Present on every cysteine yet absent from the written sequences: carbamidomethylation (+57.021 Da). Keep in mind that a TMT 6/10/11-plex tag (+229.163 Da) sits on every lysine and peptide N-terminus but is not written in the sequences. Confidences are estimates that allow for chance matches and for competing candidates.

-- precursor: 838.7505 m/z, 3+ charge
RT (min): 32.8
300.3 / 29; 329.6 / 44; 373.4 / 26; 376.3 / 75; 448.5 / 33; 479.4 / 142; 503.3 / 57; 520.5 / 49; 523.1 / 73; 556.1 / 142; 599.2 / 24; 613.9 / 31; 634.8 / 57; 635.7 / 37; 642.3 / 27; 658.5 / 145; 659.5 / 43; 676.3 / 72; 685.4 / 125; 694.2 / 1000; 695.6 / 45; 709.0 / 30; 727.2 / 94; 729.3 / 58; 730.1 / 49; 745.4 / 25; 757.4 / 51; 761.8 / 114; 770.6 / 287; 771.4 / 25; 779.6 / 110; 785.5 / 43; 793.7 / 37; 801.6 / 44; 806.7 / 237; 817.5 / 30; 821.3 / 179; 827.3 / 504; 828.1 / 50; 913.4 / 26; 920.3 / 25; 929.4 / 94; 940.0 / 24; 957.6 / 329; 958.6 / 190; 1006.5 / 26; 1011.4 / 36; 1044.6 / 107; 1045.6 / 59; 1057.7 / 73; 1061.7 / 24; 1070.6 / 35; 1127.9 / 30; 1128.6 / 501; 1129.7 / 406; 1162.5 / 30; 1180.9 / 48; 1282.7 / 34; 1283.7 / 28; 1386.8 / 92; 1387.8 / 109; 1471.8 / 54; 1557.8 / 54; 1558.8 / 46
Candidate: GDTPPSEGSAPGSTSPDSPGGAK
Assignment confidence: 90%
Elemental formula: C99[13C]8H170N26[15N]2O41; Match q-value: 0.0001; Source protein: Mitogen-activated protein kinase kinase kinase 12 (MAP3K12, Q12852); Protein positions: 640-662; Species: Homo sapiens
Peak labels:
373.4	y6++
376.3	y1
479.4	y8++
503.3	b3
658.5	y5
659.5	y5 isotope
685.4	b13++
694.2	y13++
727.2	b14-H2O++
745.4	y6
770.6	b15-H2O++
779.6	b15++
801.6	y16++
913.4	b7
929.4	b18++
957.6	y8
958.6	y8 isotope
1044.6	y9
1045.6	y9 isotope
1057.7	b9
1128.6	b10
1129.7	b10 isotope
1282.7	b12
1283.7	b12 isotope
1386.8	y13
1557.8	b15
1558.8	b15 isotope

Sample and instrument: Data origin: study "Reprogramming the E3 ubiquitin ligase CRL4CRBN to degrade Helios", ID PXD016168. The material is from Homo sapiens. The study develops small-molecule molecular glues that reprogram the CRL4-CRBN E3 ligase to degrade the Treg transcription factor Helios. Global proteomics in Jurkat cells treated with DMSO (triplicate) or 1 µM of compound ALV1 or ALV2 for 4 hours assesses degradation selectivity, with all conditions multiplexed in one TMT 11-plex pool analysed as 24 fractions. Sample details: run type: fraction series; strain: Jurkat; material: cells; health: T-cell acute lymphoblastic leukemia cell line; time: 4 hours; tmt channels: vehicle (DMSO) x3, ALV1 1 µM, ALV2 1 µM; fraction: 14. Enzyme used for proteolysis: trypsin. The mass spectrometer used was Orbitrap Fusion Lumos, with CID as the fragmentation method. Fragment m/z values are accurate only to about 0.5.